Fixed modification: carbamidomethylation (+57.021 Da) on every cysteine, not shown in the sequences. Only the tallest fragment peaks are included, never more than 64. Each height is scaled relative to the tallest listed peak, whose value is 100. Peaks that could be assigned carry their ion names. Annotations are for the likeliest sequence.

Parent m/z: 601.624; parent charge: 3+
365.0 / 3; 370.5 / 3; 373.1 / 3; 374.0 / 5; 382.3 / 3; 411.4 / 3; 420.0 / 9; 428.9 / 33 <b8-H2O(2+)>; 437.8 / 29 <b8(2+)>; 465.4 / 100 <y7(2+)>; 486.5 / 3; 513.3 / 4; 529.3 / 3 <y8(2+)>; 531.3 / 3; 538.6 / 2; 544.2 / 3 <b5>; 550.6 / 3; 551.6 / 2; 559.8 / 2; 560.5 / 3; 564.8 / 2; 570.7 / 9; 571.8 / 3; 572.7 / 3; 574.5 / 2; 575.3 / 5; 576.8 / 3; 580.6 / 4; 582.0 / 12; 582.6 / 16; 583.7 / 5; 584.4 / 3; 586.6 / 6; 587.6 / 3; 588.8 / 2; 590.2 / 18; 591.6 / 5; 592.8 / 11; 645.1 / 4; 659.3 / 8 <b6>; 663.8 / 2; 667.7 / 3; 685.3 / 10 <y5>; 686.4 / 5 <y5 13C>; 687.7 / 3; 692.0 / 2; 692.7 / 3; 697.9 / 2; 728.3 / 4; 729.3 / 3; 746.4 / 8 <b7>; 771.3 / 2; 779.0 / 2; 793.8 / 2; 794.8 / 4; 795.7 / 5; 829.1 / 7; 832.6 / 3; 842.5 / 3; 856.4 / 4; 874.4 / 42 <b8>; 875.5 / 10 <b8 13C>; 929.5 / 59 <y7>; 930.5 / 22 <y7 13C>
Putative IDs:
#1 KTAQDDSQPFFEYVK	confident, 99%
Formula: C82H119N19O27
Backbone bonds with an ion: 5 of 14
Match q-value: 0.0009
From protein: NADPH-dependent alpha-keto amide reductase (YDL124W, Q07551)
Protein's organism: Saccharomyces cerevisiae
Precursor neutral mass: 1801.850 Da

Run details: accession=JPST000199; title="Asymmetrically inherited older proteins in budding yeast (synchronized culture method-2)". This one is from Saccharomyces cerevisiae. The study seeks yeast proteins whose older copies are preferentially retained by mother cells at division, which may contribute to replicative aging. Virgin G1 cells were grown through one synchronized cycle while newly synthesized proteins were labelled with stable-isotope amino acids; mother and daughter cells were then separated and their proteomes analysed in three datasets, each fractionated. Virgin G1 cells cell-surface biotinylated, one synchronized cycle with stable-isotope amino acid labelling of new proteins; mothers and daughters separated; proteins fractionated (24 fractions) and analysed by LC-MS/MS on LTQ Orbitrap. Sample details: run type: fraction series; material: daughter cells; time: one synchronized cell cycle from virgin G1 cells; fraction: 5. Protein digestion was performed with trypsin. Analysis was carried out on LTQ Orbitrap. Fragment masses are of low resolution, good to about 0.5 m/z.